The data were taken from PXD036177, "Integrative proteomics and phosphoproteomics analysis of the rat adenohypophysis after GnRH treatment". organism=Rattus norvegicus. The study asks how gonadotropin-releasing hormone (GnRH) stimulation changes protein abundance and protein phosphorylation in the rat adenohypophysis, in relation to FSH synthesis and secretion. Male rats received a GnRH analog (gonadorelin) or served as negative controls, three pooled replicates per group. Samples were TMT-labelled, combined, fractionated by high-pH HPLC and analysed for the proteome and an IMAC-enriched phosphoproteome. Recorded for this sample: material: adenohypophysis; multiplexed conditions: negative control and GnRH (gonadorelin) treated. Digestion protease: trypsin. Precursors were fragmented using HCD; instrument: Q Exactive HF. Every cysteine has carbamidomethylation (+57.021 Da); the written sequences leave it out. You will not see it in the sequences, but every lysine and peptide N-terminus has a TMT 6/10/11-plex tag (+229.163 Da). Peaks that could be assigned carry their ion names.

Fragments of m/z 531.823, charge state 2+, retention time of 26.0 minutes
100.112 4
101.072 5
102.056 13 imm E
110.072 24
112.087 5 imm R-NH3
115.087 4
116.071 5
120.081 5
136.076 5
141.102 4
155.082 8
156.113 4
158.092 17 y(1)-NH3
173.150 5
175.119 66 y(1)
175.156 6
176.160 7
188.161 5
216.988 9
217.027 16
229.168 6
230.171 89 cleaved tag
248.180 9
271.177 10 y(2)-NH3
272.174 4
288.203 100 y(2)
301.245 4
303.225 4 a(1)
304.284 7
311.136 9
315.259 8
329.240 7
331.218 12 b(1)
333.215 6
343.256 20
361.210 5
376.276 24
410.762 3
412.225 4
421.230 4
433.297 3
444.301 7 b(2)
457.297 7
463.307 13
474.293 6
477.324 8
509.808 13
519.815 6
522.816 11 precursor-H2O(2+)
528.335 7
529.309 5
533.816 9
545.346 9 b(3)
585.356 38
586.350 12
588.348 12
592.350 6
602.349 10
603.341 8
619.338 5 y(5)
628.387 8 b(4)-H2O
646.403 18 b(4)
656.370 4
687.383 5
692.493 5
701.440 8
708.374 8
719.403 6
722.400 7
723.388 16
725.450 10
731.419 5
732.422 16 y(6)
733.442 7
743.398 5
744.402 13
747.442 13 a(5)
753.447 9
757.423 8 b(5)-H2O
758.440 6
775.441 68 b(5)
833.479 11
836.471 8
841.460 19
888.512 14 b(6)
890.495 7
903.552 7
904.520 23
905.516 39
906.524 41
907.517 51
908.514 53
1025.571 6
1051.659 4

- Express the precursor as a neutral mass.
  Taking the proton mass 1.00728 off the m/z and then multiplying by 2 gives 1061.631 Da.

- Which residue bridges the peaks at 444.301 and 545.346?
  Observed 101.045, residue mass 101.048, matched to threonine (T).

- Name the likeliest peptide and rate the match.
  TLTTELR 0.98

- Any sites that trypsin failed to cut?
  Zero missed sites.

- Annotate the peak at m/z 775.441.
  The peak at m/z 775.441 is assigned to b(5), which represents the first 5 residues (TLTTE), charge 1+.

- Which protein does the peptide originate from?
  Trimethyllysine dioxygenase, mitochondrial (Tmlhe, Q91ZW6), residues 358 to 364.

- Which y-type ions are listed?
  y1, y2, y5 and y6.